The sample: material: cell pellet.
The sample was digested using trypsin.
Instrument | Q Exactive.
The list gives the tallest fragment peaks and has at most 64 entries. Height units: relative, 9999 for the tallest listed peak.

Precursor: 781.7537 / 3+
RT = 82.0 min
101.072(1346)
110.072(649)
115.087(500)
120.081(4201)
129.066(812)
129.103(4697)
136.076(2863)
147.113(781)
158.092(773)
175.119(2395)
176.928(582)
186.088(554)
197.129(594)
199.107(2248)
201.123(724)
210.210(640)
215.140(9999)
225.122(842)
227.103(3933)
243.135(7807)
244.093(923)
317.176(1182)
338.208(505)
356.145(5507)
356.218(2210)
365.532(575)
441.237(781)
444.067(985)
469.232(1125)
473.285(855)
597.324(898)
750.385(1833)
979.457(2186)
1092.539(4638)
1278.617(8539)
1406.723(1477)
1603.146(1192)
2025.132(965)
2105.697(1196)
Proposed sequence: ELLLPEELKWLNDYNQAVR 0.99
Mods: none; Formula: C107H167N27O32; Monoisotopic mass: 2342.2270 Da; Mass error: +5.2 ppm; Bonds covered: 9 of 18; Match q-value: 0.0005
Labelled peaks:
| m/z | ion |
|---|---|
| 175.119 | y1+ |
| 473.285 | y4+ |
| 750.385 | y6+ |
| 979.457 | y8+ |
| 1092.539 | y9+ |
| 1278.617 | y10+ |
| 1406.723 | y11+ |
| 243.135 | b2+ |
| 356.218 | b3+ |
| 158.092 | y1-NH3+ |
| 225.122 | b2-H2O+ |
| 338.208 | b3-H2O+ |
| 215.140 | a2+ |
| 199.107 | internal PE-CO |
| 227.103 | internal PE |
| 356.145 | internal PEE |
| 469.232 | internal LPEE |
| 597.324 | internal PEELK |
| 101.072 | immonium Q |
| 136.076 | immonium Y |